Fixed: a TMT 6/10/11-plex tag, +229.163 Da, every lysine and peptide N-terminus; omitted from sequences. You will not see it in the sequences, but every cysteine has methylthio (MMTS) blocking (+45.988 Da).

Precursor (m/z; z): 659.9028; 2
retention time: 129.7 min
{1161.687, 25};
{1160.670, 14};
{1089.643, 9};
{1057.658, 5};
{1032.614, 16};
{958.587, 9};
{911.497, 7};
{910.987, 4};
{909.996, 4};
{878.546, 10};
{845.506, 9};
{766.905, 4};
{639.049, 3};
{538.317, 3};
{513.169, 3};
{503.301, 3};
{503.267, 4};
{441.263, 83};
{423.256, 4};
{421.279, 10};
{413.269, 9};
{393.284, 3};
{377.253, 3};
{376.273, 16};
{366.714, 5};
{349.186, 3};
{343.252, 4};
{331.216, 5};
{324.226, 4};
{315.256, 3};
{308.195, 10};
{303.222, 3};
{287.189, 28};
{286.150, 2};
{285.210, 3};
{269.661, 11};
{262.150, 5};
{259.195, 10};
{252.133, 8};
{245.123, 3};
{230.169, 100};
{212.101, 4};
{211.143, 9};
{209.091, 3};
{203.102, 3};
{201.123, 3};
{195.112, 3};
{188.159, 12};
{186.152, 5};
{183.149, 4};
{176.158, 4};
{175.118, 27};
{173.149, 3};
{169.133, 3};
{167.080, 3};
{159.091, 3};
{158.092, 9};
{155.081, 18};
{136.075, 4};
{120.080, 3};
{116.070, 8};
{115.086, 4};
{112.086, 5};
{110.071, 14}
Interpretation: GPGPPPLLVSR
Confidence: confident, 99%
PTMs: only the fixed ones
Elemental formula: C58[13C]4H104N15[15N]O15
Explained intensity: 60%
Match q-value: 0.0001
Neutral mass: 1317.791 Da
Order not shown by the fragments: P2-G3, P5-L7
Peaks accounted for: {"y1": 175.118, "y2": 262.150, "y8": 878.546, "y10": 1032.614, "b1": 287.189, "b3": 441.263, "b4": 538.317, "b7": 845.506, "b8": 958.587, "b9": 1057.658, "y1-NH3": 158.092, "y2-NH3": 245.123, "b3-H2O": 423.256, "a1": 259.195, "a3": 413.269, "internal PGP": 252.133, "internal PPL": 308.195, "internal PLL": 324.226, "internal PGPP": 349.186, "internal PPLL": 421.279, "imm. R-NH3": 112.086, "tag ion": 230.169}

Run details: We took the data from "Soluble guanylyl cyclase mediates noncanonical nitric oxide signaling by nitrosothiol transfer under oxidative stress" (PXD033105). Species in the dataset: Mus musculus and Rattus norvegicus. Proteolytic enzyme: trypsin. Instrument | Q Exactive HF.